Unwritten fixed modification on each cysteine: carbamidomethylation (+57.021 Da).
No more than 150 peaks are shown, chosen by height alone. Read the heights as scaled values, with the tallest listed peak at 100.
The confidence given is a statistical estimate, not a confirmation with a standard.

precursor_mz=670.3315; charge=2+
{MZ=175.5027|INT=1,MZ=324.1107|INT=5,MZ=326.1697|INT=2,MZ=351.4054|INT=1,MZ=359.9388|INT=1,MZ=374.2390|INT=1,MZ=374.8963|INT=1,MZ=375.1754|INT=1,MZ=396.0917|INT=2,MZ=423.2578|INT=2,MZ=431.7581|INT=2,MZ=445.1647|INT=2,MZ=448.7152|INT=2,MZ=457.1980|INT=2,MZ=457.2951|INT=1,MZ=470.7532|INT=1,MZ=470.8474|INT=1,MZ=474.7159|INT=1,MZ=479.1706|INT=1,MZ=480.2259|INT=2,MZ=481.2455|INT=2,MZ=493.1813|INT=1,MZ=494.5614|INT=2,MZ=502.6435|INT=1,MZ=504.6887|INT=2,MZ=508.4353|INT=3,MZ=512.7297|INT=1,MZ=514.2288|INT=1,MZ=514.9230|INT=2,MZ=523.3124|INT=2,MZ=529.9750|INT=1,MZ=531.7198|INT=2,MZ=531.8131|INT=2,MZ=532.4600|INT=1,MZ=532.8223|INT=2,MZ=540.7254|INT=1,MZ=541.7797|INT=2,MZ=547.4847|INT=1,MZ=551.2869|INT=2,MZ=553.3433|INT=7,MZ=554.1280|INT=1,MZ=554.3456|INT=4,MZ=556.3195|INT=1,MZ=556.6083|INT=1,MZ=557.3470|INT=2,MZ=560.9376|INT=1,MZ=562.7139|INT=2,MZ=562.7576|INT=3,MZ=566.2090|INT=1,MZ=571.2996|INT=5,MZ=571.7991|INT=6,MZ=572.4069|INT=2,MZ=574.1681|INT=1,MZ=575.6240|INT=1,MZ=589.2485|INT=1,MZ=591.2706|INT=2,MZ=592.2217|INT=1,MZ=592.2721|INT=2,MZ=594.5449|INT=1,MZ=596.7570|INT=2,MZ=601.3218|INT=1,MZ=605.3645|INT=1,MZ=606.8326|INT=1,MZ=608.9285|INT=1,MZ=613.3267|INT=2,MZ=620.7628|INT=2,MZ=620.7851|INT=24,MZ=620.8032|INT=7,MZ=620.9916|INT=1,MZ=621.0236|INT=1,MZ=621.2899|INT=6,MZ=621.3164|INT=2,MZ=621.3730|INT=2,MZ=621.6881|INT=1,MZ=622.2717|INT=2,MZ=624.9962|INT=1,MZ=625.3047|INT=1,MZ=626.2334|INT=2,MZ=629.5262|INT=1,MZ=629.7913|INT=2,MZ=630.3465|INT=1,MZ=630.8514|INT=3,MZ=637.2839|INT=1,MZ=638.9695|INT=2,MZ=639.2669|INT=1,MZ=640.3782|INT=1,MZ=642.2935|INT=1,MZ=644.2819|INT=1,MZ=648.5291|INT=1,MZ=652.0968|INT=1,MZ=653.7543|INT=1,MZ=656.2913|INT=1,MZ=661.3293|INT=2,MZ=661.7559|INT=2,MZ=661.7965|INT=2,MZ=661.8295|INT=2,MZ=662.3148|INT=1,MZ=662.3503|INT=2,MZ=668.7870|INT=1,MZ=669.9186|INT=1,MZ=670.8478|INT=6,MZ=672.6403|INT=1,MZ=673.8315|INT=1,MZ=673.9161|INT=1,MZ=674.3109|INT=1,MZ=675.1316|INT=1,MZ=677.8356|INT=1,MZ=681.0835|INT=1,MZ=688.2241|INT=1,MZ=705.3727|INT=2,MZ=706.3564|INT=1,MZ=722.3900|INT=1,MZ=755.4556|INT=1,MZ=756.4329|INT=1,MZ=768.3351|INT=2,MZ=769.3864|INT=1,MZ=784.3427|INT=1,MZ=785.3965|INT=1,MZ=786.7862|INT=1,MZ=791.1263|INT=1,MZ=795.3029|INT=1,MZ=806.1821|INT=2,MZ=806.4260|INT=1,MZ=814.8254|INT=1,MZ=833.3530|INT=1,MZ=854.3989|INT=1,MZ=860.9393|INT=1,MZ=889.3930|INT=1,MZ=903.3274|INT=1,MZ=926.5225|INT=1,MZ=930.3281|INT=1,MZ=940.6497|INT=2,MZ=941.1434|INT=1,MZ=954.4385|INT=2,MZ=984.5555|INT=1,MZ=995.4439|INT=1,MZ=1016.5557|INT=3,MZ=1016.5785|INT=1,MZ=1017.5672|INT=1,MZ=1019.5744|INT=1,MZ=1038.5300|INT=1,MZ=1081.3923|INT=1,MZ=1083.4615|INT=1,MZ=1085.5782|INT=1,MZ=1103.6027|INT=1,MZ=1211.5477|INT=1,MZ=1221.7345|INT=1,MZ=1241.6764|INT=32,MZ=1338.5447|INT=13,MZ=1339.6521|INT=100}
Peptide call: RS(ph)PLSYPAVNR
How sure: fairly high, 85%
Lower-ranked matches: nothing close
Modifications: phosphorylation on S2; Precursor mass error: +2.9 ppm; Organism: Homo sapiens
Assignments: y5 = 556.3195, y7 = 806.4260, y9 = 1016.5557, b2 = 324.1107, b6 = 784.3427, y10-H3PO4 = 1085.5782, parent-H2O^2 = 661.3293, parent = 1339.6521, parent-H2O^2 isotope = 661.8295, y9 isotope = 1017.5672

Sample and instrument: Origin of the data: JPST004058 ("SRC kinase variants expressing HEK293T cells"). Organism of origin: Homo sapiens. Sample conditions: strain: HEK293T; material: cell lysate; extract: TiO2 phosphopeptide enrichment. The enzyme used for digestion was trypsin.